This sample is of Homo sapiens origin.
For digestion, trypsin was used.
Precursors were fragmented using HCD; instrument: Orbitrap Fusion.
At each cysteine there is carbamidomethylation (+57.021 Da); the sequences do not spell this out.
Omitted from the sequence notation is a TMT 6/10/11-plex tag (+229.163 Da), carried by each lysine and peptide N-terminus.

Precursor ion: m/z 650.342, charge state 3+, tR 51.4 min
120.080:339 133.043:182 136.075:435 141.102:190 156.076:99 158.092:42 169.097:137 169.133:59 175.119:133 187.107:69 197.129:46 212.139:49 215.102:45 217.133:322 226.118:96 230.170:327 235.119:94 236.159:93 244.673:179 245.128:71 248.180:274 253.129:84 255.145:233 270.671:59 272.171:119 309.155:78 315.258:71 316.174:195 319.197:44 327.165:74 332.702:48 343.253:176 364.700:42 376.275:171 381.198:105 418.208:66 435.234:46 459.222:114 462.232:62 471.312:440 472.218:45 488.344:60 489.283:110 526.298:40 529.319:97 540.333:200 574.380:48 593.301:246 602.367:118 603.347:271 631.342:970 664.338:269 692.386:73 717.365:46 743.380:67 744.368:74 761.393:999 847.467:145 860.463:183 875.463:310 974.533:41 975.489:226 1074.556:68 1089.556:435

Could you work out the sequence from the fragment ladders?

The precursor, m/z 650.342 with charge state 3+, has neutral mass 1948.004 Da.

y series, reading in from the C-terminus, initial value water plus a proton (19.018):
y1 175.119: +156.101 = R
y2 272.171: +97.052 = P
y3 435.234: +163.063 = Y
y5 593.301: +158.067 = tentatively A + S, or G + T, order unknown
y6 664.338: +71.037 = A
y7 761.393: +97.055 = P
y8 860.463: +99.070 = V
y9 975.489: +115.026 = D
y10 1074.556: +99.067 = V
Final y -> MH+: 874.46 = a gap that this step does not resolve

Reading the b ions from the N-terminus, with a proton (1.007) as the start:
b1 343.253: +342.246 = L/I with the terminal +229.16
b2 471.312: +128.059 = Q
b3 631.342: +160.030 = C(+57.02)
b5 875.463: +244.121 = tentatively F + P, or L/I + M, order unknown
b6 974.533: +99.070 = V
b7 1089.556: +115.023 = D

Partial sequence: LQC[244.121]VDVPA[158.067]YPR. Each L may be isoleucine.

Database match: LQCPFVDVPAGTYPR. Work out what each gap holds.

244.121 = PF (calculated 244.121)
158.067 = GT (calculated 158.069)
Peptide mass: 1948.008 Da (calculated).

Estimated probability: 0.99
Fragment ions: 120.08: imm(F); 133.04: imm(C(cam)); 136.08: imm(Y); 141.10: PA-CO internal; 158.09: y1-NH3; 169.10: PA internal; 169.13: VP-CO internal; 175.12: y1; 187.11: VD-CO internal; 197.13: VP internal; 215.10: VD internal; 217.13: PF-CO internal; 226.12: PAG internal; 230.17: tag ion; 245.13: PF internal; 255.15: y2-NH3; 272.17: y2; 315.26: a1; 327.17: PAGT internal; 343.25: b1; 381.20: y7(2+); 418.21: y3-NH3; 435.23: y3; 459.22: PFVD internal; 471.31: b2; 593.30: y5; 603.35: a3; 631.34: b3; 664.34: y6; 743.38: y7-H2O; 744.37: y7-NH3; 761.39: y7; 847.47: a5; 860.46: y8; 875.46: b5; 974.53: b6; 975.49: y9; 1074.56: y10; 1089.56: b7